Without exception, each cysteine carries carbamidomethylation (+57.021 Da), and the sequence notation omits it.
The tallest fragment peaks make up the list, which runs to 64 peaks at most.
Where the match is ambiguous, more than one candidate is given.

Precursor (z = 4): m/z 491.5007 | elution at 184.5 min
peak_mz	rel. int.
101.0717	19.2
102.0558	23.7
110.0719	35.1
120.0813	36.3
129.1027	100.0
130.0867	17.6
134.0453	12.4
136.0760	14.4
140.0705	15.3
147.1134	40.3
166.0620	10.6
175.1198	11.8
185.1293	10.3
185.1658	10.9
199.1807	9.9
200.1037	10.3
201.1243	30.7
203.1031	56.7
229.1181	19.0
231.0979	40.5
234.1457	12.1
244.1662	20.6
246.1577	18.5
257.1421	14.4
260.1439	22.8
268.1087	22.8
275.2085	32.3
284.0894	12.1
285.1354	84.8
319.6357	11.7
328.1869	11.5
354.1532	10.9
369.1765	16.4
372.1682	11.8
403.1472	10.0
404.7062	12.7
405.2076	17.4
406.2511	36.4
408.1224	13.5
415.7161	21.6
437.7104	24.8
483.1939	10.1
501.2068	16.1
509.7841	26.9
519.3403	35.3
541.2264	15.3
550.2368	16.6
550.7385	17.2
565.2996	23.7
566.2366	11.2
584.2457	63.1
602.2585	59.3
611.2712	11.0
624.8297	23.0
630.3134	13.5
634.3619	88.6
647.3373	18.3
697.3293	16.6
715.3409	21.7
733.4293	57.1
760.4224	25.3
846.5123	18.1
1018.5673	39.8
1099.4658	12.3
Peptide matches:
1) FHSETLTEGDLVDLMKK - firm, 99%
Modified residues: none; Precursor error: -1.6 ppm; Bonds covered: 12 of 16; From protein: Carbonyl reductase [NADPH] 3 (CBR3, O75828); Position in protein: 158-174; Order not shown by the fragments: F1-H2, T7-E8, G9-D10, D13-L14
Labelled peaks: 147.1134 = y1 +K; 275.2085 = y2 +K; 406.2511 = y3 +M; 634.3619 = y5 +DL; 733.4293 = y6 +V; 846.5123 = y7 +L; 1018.5673 = y9 +GD; 509.7841 = y9^2; 624.8297 = y11^2 +TE; 285.1354 = b2 +FH; 372.1682 = b3 +S; 501.2068 = b4 +E; 602.2585 = b5 +T; 715.3409 = b6 +L; 129.1027 = y1-H2O; 130.0867 = y1-NH3; 565.2996 = y10-H2O^2; 354.1532 = b3-H2O; 584.2457 = b5-H2O; 697.3293 = b6-H2O; 1099.4658 = b10-H2O; 550.2368 = b10-H2O^2; 257.1421 = a2; 201.1243 = DL-CO internal; 203.1031 = ET-CO internal; 229.1181 = DL internal; 231.0979 = ET internal; 260.1439 = MK internal; 328.1869 = DLV internal; 403.1472 = TEGD internal; 102.0558 = imm(E); 110.0719 = imm(H); 120.0813 = imm(F); 550.7385 = b10-H2O^2 isotope

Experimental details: Species: Homo sapiens. Cleavage enzyme: trypsin. Peptide fragmentation: HCD.